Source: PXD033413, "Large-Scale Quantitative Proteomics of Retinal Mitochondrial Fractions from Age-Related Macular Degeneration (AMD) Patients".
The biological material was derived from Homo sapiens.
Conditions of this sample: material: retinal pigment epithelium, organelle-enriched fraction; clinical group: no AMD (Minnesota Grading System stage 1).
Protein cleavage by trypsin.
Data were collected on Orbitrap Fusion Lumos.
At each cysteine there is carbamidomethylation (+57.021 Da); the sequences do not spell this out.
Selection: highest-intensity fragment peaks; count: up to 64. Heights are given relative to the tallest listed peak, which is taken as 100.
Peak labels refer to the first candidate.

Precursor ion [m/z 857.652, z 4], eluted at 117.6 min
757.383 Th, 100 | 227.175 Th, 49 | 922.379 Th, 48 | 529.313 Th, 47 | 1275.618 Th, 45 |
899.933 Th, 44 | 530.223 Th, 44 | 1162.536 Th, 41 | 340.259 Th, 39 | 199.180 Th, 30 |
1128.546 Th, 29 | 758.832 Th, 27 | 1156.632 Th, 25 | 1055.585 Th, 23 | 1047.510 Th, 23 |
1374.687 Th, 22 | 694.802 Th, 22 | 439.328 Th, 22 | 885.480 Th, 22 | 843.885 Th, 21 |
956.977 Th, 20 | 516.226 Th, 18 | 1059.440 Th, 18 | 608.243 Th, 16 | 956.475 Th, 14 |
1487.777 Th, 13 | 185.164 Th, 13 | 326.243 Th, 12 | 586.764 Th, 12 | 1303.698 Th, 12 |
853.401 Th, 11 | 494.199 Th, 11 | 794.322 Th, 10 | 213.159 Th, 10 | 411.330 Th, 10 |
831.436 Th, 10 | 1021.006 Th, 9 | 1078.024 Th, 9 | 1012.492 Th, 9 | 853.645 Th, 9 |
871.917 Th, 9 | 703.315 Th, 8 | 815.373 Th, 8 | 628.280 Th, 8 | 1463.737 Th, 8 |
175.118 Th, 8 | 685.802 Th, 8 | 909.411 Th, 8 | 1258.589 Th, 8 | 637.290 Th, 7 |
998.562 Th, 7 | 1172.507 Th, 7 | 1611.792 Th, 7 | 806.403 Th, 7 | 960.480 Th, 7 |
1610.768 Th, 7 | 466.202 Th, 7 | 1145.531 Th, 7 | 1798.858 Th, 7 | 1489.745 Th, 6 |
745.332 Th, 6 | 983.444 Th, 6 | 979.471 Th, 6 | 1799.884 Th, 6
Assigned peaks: {"175.118": "y1", "757.383": "y6", "885.480": "y7", "998.562": "y8", "1055.585": "y9", "1156.632": "y10", "1303.698": "y11", "1463.737": "y12", "1798.858": "y15", "899.933": "y15++", "956.475": "y16++", "1078.024": "y18++", "1128.546": "y19++", "494.199": "b5", "608.243": "b6", "794.322": "b7", "922.379": "b8", "1059.440": "b9", "530.223": "b9++", "586.764": "b10++", "637.290": "b11++", "694.802": "b12++", "758.832": "b13++", "815.373": "b14++", "843.885": "b15++", "909.411": "b16++", "628.280": "b11-H2O++", "685.802": "b12-H2O++", "466.202": "a5", "853.401": "precursor-NH3++++", "853.645": "precursor-NH3++++ 13C", "956.977": "y16++ 13C"}
Assignment: [Glu->pyro-Glu]-EGSTHNWQHITDQIGMFCFTGLKPEQVER
Match probability: 60%
Other candidates: none of these (40%)
Observed mass: 3426.579 Da